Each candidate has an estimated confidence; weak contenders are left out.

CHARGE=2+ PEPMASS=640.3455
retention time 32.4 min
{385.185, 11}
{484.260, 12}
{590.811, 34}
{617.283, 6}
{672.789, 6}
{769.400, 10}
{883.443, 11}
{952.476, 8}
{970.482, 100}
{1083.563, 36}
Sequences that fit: {"VPISNGFQYVR": "confident"}
Mods: none; Molecular formula: C59H90N16O16; Theoretical neutral mass: 1278.6721 Da; Precursor mass error: +3.4 ppm; Intensity explained: 82%; Bond coverage: 5 of 10; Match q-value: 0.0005; Measured neutral mass: 1278.676 Da
Peak identities: {"y6": 769.400, "y7": 883.443, "y8": 970.482, "y9": 1083.563, "y10^2": 590.811}

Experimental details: The sample was sourced from Arabidopsis thaliana. The sample: strain: Col-0; time: 2.5 weeks growth; medium: soil, 16 hour photoperiod. Digestion protease: trypsin. Instrument of acquisition: Q Exactive.